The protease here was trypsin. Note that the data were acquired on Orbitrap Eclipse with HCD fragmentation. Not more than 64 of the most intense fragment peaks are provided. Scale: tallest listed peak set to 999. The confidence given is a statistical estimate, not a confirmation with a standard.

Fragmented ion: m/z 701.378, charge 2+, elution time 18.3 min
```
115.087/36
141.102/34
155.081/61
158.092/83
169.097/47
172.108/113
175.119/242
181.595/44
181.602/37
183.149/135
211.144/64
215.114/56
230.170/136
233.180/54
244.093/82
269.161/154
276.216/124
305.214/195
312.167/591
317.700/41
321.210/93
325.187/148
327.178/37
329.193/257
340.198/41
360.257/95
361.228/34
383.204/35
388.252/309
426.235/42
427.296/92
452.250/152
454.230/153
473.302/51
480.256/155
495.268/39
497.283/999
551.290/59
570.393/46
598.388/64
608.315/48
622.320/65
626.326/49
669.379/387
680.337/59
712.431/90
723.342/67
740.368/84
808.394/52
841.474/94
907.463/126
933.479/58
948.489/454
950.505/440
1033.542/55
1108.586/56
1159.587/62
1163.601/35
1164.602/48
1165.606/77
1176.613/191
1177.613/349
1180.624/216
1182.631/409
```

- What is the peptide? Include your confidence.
  [TMTpro]-M[Oxidation]PINEPAPGR
Estimated confidence: secure, 99%

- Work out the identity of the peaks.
  158.092 is y1-NH3; 175.119 is y1; 215.114 is y2-NH3; 305.214 is tag ion; 312.167 is y3-NH3; 325.187 is int(PIN); 329.193 is y3; 383.204 is y4-NH3; 452.250 is b1; 454.230 is int(PINE); 480.256 is y5-NH3; 497.283 is y5; 598.388 is b3-CH4SO; 608.315 is y6-H2O; 622.320 is int(PINEPA); 626.326 is y6; 669.379 is precursor-CH4SO++; 712.431 is b4-CH4SO; 723.342 is y7-NH3; 740.368 is y7; 841.474 is b5-CH4SO; 933.479 is y9-NH3; 950.505 is y9

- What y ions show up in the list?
  y1, y3, y5, y6, y7 and y9.

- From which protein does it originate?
  4-hydroxyphenylpyruvate dioxygenase (Hpd, P49429), residues 238 to 247.

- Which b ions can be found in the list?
  b1.

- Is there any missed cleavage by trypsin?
  No missed cleavages.